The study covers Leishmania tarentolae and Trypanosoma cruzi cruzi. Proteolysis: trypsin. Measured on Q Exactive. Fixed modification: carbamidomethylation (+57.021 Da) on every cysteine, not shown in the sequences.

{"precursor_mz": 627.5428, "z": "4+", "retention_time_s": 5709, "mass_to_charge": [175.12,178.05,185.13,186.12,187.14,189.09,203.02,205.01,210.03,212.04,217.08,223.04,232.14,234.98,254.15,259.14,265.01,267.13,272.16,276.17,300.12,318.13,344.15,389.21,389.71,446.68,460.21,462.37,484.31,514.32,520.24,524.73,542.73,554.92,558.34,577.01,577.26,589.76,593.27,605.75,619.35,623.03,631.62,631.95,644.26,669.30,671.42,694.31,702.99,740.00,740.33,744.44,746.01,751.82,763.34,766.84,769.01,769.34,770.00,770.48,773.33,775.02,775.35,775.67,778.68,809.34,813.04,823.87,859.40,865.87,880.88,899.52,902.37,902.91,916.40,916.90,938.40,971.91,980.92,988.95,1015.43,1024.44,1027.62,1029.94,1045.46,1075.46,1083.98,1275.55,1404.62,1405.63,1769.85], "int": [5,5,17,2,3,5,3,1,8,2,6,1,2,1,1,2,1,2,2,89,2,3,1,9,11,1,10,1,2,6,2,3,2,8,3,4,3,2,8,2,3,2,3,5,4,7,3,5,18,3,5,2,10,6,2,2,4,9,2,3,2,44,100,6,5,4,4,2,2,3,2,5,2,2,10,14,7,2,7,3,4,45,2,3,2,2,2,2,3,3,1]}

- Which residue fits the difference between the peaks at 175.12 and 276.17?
  Gap 101.05: threonine (T), residue mass 101.05.

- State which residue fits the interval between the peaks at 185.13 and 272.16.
  They sit 87.03 apart, and that matches serine (S) (residue mass 87.03).

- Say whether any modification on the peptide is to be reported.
  No, none.

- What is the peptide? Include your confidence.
  ALSETIDDISREEEQRDEDTR (secure, 99%)

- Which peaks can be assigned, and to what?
  775.35 y12²⁺ | 276.17 y2 | 775.02 y19³⁺ | 702.99 y17³⁺ | 185.13 b2 | 460.21 y7²⁺ | 746.01 y18³⁺ | 593.27 y14³⁺ | 554.92 y13³⁺ | 669.30 y16³⁺ | 938.40 y15-NH3²⁺ | 217.08 int(SE) | 631.95 y15³⁺+i | 189.09 int(SE-CO) | 175.12 y1 | 631.62 y15³⁺ | 524.73 y8²⁺ | 318.13 int(SET) | 300.12 int(SET-H2O) | 272.16 b3 | 259.14 y2-NH3 | 1045.46 y17-NH3²⁺ | 520.24 y4 | 623.03 parent-H2O⁴⁺ | 766.84 y12-NH3²⁺ | 880.88 y14-NH3²⁺ | 344.15 int(IDD) | 254.15 b3-H2O

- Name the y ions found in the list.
  y1, y2, y4, y7, y8, y12, y13, y14, y15, y16, y17, y18 and y19.